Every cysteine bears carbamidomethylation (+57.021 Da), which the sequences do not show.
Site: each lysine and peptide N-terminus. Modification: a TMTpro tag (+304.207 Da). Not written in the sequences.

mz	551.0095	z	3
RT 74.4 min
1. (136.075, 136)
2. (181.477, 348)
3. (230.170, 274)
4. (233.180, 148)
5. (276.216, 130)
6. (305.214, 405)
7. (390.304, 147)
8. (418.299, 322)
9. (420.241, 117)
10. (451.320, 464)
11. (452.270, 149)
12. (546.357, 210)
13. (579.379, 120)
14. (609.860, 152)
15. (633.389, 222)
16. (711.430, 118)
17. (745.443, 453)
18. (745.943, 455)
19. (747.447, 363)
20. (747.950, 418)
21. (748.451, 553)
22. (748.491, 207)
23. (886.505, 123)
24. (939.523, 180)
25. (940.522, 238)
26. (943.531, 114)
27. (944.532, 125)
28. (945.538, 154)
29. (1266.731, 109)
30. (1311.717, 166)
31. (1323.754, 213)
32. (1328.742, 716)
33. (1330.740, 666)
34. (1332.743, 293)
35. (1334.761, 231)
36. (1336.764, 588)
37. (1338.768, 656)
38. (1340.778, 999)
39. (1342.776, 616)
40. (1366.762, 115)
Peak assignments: {"305.214": "tag ion", "390.304": "a1", "418.299": "b1", "451.320": "y1", "452.270": "b5++", "546.357": "b2", "633.389": "b3", "748.491": "y4", "886.505": "b5-NH3"}
Top hit: LQSNRPVTK (prob. 99%)
Theoretical neutral mass: 1650.0074 Da | Error: -0.4 ppm | Explained intensity: 18% | From protein: EG331392 protein (Gm5124, B2RQA0) | Measured neutral mass: 1650.007 Da

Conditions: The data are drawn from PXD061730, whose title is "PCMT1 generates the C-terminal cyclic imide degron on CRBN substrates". The study's record names Homo sapiens and Mus musculus. The sample: run type: fraction series; material: hippocampus; tmt channels: wild type and Crbn knockout mice (4 each); fraction: 4. Enzyme: trypsin. Fragmentation was carried out by HCD, with Orbitrap Eclipse as the instrument.